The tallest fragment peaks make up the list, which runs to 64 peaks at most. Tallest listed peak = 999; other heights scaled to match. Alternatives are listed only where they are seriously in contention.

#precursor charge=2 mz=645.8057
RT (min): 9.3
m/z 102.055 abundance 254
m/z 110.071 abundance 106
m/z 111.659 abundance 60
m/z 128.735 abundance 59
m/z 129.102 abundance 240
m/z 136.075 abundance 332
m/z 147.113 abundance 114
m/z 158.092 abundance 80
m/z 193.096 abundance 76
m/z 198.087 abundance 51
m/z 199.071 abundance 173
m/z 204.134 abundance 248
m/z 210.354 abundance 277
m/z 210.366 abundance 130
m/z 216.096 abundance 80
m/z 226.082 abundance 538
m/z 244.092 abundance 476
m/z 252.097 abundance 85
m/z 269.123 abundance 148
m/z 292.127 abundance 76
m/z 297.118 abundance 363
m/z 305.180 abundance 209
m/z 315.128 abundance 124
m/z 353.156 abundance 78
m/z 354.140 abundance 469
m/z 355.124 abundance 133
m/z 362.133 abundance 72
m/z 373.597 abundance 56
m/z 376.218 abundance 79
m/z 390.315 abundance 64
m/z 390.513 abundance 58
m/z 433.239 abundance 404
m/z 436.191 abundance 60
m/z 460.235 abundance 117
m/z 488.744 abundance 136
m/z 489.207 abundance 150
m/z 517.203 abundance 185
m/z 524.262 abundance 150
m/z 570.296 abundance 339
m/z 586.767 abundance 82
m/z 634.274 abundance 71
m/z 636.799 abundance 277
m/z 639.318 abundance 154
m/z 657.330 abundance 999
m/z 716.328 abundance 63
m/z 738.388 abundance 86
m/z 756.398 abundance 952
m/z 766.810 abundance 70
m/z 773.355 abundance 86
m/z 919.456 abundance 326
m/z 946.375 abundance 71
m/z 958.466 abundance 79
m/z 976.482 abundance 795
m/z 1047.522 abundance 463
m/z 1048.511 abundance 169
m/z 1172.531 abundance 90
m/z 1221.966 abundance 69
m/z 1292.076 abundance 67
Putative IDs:
1) ENAGYVSHGATGK (99%)
Modifications: none
Theoretical neutral mass: 1289.6000 Da
Explained intensity: 79%
Backbone bonds with an ion: 11 of 12
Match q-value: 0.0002
Measured neutral mass: 1289.597 Da
Order taken from the database: E1-N2
Marked peaks:
- y1 +K, 147.113
- y2 +G, 204.134
- y3 +T, 305.180
- y4 +A, 376.218
- y5 +G, 433.239
- y6 +H, 570.296
- y7 +S, 657.330
- y8 +V, 756.398
- y9 +Y, 919.456
- y9^2, 460.235
- y10 +G, 976.482
- y10^2, 488.744
- y11 +A, 1047.522
- y11^2, 524.262
- b2 +EN, 244.092
- b3 +A, 315.128
- y1-18, 129.102
- y7-18, 639.318
- y8-18, 738.388
- y10-18, 958.466
- b2-18, 226.082
- b3-18, 297.118
- b4-18, 354.140
- b4-17, 355.124
- b5-18, 517.203
- a1, 102.055
- a2, 216.096
- precursor-18^2, 636.799
- AGY internal, 292.127
- SHGA internal, 353.156
- Imm-H, 110.071
- Imm-Y, 136.075

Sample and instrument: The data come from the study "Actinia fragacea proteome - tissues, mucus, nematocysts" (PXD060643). The biological source of the sample is Actinia fragacea. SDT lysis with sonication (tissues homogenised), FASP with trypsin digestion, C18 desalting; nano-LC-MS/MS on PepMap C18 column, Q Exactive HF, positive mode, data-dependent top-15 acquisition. The digest was prepared with trypsin. Note that the instrument was Q Exactive HF.